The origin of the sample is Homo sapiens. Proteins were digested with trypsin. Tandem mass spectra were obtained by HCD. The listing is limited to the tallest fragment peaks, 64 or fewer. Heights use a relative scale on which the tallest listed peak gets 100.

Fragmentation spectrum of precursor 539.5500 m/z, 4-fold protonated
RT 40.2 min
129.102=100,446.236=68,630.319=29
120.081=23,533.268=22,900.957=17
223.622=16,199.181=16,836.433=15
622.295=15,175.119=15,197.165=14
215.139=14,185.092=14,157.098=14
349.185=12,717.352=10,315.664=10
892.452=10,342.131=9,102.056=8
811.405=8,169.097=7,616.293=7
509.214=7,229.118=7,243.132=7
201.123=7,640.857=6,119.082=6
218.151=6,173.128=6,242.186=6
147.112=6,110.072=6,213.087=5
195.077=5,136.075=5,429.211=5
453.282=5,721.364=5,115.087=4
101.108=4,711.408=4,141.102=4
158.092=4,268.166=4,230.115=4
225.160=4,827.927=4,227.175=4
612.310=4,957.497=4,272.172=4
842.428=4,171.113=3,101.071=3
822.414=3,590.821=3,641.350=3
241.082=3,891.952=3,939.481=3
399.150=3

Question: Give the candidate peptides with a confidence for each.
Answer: KLLEGEEERLKLSPSPSSR
Estimated confidence: firm

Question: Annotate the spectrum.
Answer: 101.108 [a1], 102.056 [imm. E], 157.098 [SP-CO internal], 158.092 [y1-NH3], 173.128 [LS-CO internal], 175.119 [y1], 185.092 [SP internal], 199.181 [LL-CO internal], 201.123 [LS internal], 215.139 [LE-CO internal], 223.622 [y4++], 225.160 [b2-NH3], 227.175 [LL internal], 242.186 [b2], 243.132 [LE internal], 315.664 [y6++], 349.185 [y3], 429.211 [y4-NH3], 446.236 [y4], 533.268 [y5], 590.821 [b10-NH3++], 612.310 [y6-H2O], 630.319 [y6], 711.408 [b12-NH3++], 717.352 [y7], 827.927 [y15-NH3++], 836.433 [y15++], 891.952 [y16-H2O++], 892.452 [y16-NH3++], 900.957 [y16++], 957.497 [y17++]

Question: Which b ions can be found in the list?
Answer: b2.

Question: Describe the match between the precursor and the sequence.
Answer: The mass error is +3.0 ppm, as the calculated m/z is 539.5484.